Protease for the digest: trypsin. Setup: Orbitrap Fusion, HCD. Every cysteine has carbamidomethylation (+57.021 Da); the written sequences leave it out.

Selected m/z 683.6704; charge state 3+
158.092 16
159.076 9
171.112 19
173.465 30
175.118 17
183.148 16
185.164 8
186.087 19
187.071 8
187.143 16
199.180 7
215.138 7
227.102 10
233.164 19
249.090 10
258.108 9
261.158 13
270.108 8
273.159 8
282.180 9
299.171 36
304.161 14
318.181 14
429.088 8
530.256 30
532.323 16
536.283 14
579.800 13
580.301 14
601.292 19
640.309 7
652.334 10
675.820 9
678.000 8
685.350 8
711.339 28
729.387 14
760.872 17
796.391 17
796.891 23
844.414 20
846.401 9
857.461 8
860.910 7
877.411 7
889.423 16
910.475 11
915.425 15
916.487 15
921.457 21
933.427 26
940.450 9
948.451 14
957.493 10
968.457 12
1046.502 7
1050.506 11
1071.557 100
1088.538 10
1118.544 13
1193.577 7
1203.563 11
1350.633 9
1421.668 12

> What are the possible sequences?
LGTGEAVAFDMIDKAPEER
Confidence in the match: near certain

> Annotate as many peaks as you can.
175.12 (y1+); 304.16 (y2+); 530.26 (y4+); 601.29 (y5+); 729.39 (y6+); 844.41 (y7+); 957.49 (y8+); 1088.54 (y9+); 1203.56 (y10+); 1350.63 (y11+); 675.82 (y11++); 1421.67 (y12+); 711.34 (y12++); 760.87 (y13++); 796.39 (y14++); 860.91 (y15++); 889.42 (y16++); 968.46 (y18++); 171.11 (b2+); 158.09 (y1-NH3+); 258.11 (internal GEA); 318.18 (internal VAF); 796.89 (y14++ 13C)